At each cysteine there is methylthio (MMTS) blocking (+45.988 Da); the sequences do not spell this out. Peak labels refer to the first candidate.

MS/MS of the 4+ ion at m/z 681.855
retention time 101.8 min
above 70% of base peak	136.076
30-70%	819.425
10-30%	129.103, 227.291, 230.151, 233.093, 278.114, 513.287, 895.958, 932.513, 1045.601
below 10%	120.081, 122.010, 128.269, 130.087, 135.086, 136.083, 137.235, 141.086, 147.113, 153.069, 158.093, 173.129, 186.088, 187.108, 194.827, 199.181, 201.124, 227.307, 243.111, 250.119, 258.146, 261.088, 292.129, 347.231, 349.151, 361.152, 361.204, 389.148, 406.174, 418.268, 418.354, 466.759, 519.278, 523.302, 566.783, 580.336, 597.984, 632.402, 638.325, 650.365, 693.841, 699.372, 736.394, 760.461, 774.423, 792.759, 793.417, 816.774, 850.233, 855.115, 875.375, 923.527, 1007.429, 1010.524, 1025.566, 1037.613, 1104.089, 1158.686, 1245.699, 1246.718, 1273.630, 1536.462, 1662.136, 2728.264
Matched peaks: 129.10: y1-H2O, 130.09: y1-NH3, 136.08: imm(Y), 147.11: y1, 158.09: int NA-CO, 173.13: int IS-CO, 186.09: int NA, 187.11: int SV, 201.12: int IS, 230.15: int TK, 243.11: int NAG, 250.12: a2, 258.15: int GIS, 261.09: b2-NH3, 278.11: b2, 347.23: y3, 349.15: b3, 389.15: b4-NH3, 406.17: b4, 466.76: y9 2+, 519.28: y5, 523.30: y10 2+, 792.76: y23 3+, 819.43: y8, 895.96: y17 2+, 932.51: y9, 1010.52: y19 2+, 1045.60: y10, 1158.69: y11, 1245.70: y12
Putative peptide: YNAGISVTKPDACLSIILGDKGDSLK [near certain, 99%]
Modifications: only the fixed ones | Molecular formula: C118H198N30O39S2 | Share of listed intensity explained: 60% | Bond coverage: 13 of 25 | Precursor neutral mass: 2723.391 Da | Residues the ladder does not order: Y1-N2, I5-V7, T8-K9, P10-L14, G19-K21, G22-D23, S24-L25

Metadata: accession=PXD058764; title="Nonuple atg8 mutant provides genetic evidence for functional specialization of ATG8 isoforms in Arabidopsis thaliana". Derived from Arabidopsis thaliana. Experimental condition: strain: Col-0; material: seedlings, 7-day-old; extract: streptavidin pull-down of biotinylated proteins, on-bead trypsin digest. Proteins were subjected to digestion with trypsin. Spectra from Orbitrap Exploris 480, fragmentation method HCD.